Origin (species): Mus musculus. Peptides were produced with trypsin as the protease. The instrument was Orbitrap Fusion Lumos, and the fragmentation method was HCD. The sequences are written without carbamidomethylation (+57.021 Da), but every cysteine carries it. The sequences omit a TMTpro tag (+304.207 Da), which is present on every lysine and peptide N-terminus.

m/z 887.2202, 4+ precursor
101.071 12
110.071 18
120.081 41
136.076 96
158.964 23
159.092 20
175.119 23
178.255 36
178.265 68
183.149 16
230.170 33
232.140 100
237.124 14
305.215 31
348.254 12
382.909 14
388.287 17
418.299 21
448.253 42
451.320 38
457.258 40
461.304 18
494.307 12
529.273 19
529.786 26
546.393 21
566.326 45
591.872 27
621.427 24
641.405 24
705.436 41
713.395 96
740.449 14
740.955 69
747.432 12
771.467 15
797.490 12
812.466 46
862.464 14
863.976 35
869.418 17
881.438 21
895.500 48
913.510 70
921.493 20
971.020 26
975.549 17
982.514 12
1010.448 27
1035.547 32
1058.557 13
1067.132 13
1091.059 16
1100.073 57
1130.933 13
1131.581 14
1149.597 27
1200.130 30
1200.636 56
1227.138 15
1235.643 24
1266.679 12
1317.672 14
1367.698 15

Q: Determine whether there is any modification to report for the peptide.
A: No reportable modification.

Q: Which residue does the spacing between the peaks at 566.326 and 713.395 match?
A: The gap comes to 147.069. The residue that fits is phenylalanine (F), residue mass 147.068.

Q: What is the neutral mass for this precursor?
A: Subtract 1.00728 from the m/z and multiply the result by 4: 3544.852 Da.

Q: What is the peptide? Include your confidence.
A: GFGFVTYATVEEVDAAMNARPHKVDGR
Posterior probability: 0.99

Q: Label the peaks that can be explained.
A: 110.071: immonium H, 120.081: immonium F, 136.076: immonium Y, 175.119: y_1, 232.140: y_2, 305.215: cleaved tag, 566.326: b_3, 713.395: b_4, 812.466: b_5, 863.976: y_13++, 895.500: b_6-H2O, 913.510: b_6, 921.493: y_14++, 971.020: y_15++, 1035.547: y_16++, 1058.557: b_7-H2O, 1091.059: y_17-H2O++, 1100.073: y_17++, 1149.597: y_18++, 1200.130: y_19++, 1200.636: y_19++ M+1, 1227.138: y_20-NH3++, 1235.643: y_20++, 1367.698: y_22++

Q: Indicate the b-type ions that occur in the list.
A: b3, b4, b5 and b6.

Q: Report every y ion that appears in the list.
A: y1, y2, y13, y14, y15, y16, y17, y18, y19, y20 and y22.

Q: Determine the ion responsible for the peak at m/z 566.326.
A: m/z 566.326 is assigned as b_3, that is, the first 3 residues (GFG), charge 1+.